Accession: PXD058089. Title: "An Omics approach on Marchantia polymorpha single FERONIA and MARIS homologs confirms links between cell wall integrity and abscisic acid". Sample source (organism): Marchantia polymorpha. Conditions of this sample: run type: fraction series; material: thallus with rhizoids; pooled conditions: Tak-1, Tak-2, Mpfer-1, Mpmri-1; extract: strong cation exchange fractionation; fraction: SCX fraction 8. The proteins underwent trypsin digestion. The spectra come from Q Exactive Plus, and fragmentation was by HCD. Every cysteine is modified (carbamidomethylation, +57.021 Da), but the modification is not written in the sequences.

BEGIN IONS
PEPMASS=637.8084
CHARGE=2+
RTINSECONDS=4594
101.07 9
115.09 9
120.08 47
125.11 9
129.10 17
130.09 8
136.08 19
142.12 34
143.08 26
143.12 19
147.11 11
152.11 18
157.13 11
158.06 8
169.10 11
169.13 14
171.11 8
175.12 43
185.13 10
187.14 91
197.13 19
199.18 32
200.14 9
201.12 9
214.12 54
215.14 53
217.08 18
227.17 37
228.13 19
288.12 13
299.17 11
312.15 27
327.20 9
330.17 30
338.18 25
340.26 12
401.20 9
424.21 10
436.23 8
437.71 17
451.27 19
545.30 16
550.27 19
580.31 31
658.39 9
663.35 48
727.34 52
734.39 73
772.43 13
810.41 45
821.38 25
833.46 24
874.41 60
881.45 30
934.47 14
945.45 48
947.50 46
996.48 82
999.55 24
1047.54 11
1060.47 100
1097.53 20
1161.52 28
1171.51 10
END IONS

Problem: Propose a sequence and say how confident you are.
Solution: LTDAFM(ox)ELYR
Est. probability: 99%

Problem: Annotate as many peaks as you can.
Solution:
- y1, 175.12
- y2, 338.18
- y3, 451.27
- y4, 580.31
- y5, 727.34
- y6, 874.41
- y6++, 437.71
- y7, 945.45
- y8, 1060.47
- y9, 1161.52
- b2, 215.14
- b3, 330.17
- b4, 401.20
- y6-CH4SO, 810.41
- y7-CH4SO, 881.45
- y8-CH4SO, 996.48
- y9-CH4SO, 1097.53
- b2-H2O, 197.13
- b3-H2O, 312.15
- a2, 187.14
- internal TD, 217.08
- internal TDA, 288.12
- imm. F, 120.08
- imm. Y, 136.08

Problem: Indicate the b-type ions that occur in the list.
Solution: b2, b3 and b4.

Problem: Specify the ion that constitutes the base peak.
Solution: The signal at m/z 1060.47 corresponds to y8, namely the last 8 residues (DAFMELYR), charge 1+.

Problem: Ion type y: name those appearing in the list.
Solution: y1, y2, y3, y4, y5, y6, y7, y8 and y9.

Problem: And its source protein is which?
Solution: Eukaryotic translation initiation factor 3 subunit H (AXG93_2520s1220, A0A176W616), residues 200 to 209 (other genes whose proteins hold it: 1).